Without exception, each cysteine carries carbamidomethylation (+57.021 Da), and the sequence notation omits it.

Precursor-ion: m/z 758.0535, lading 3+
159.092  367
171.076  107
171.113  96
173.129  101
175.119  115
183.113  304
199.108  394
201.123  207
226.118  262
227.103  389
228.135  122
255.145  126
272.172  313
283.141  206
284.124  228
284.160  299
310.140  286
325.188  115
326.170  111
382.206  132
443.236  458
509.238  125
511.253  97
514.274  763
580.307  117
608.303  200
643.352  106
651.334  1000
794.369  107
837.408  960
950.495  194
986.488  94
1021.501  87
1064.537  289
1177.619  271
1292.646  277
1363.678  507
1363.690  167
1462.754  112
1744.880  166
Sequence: ISTPEGPQVADLNIWHAGNPR (confidence 0.99)
PTMs: none
Calculated mass: 2271.1396 Da
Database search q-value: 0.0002
Residues whose order the peaks leave open: I1-S2, T3-E5, G6-Q8, G18-N19
Peak assignments: 651.334 y6 | 837.408 y7 | 514.274 y5 | 443.236 y4 | 199.108 internal-TP | 227.103 internal-PE | 159.092 imm W | 272.172 y2 | 183.113 b2-H2O | 284.160 b3-H2O | 1064.537 y9 | 1292.646 y11 | 1177.619 y10 | 226.118 internal-PQ | 284.124 internal-PEG | 201.123 b2 | 283.141 internal-GPQ | 608.303 internal-PEGPQV | 950.495 y8 | 1363.690 y12 | 1744.880 y16 | 382.206 internal-GPQV | 255.145 y2-NH3 | 509.238 internal-PEGPQ | 228.135 internal-QV | 325.188 internal-PQV | 175.119 y1 | 1462.754 y13 | 326.170 y6^2+ | 173.129 a2 | 511.253 internal-PQVAD | 171.113 internal-VA

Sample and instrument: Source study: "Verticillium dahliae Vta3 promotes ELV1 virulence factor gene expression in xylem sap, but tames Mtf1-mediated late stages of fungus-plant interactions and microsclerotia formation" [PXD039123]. Organism: Verticillium dahliae JR2. Conditions of this sample: strain: JR2; material: mycelium; medium: potato dextrose medium; time: 5 days growth; extract: GFP-Trap pull-down eluate. enzyme=trypsin. Recorded on Q Exactive HF. Fragments with a clear isotope pattern were recalculated as singly charged ions.